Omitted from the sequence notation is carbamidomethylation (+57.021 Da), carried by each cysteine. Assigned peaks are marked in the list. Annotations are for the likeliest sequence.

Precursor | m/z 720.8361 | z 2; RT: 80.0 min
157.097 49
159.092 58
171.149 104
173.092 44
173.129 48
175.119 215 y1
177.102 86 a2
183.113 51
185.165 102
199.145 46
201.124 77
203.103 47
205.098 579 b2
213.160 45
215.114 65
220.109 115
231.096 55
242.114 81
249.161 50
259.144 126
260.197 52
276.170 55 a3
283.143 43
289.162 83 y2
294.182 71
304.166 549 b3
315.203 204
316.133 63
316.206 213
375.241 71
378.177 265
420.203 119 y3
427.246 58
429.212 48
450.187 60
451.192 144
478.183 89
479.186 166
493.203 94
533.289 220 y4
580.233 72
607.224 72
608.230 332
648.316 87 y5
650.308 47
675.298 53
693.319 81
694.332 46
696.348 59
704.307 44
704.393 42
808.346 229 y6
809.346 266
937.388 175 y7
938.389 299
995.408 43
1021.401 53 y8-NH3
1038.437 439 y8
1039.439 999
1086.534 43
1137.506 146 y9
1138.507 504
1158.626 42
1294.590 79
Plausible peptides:
1. FGVVTECDIMNR, 0.99
Modifications: only the fixed ones
Molecular formula: C60H97N17O20S2
Mass error: +2.7 ppm
Intensity explained: 34%
Bonds covered: 10 of 11
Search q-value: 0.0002
Precursor neutral mass: 1439.658 Da

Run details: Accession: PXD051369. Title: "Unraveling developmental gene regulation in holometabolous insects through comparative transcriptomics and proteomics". Organism: Bombyx mori. The peptides come from proteins digested with trypsin. These are HCD spectra acquired on Orbitrap Exploris 480.